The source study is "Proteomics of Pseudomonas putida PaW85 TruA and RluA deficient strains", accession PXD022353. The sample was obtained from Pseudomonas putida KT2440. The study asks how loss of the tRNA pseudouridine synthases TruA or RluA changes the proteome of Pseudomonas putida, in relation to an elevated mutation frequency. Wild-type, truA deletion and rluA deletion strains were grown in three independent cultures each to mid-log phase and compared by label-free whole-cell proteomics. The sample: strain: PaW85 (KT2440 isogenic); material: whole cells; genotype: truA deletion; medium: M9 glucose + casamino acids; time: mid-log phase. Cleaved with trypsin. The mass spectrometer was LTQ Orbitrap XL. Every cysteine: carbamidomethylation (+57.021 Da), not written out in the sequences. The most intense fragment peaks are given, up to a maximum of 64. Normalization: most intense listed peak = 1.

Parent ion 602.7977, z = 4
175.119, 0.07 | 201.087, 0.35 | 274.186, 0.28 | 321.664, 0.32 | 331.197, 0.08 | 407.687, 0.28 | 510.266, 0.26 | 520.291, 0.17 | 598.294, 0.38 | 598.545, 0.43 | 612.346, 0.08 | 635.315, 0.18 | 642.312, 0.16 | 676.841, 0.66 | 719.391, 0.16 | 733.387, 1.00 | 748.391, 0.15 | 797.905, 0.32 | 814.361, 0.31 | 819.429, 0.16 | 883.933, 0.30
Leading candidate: [-17.0265]-QRELLEELRDSLEGDSSHSPK [90%]
Modifications: cyclisation to pyroglutamate on the N-terminus
Error: +0.1 ppm
Matched intensity: 74%
Bonds covered: 6 of 20
Neutral mass: 2407.162 Da
Assignments: 733.387 = b_12^2+, 676.841 = b_11^2+, 598.545 = p-NH3^4+, 598.294 = p-H2O^4+, 797.905 = b_13^2+, 321.664 = y_6^2+, 814.361 = y_8, 883.933 = b_15^2+, 407.687 = y_8^2+, 510.266 = b_4, 642.312 = y_6, 331.197 = y_3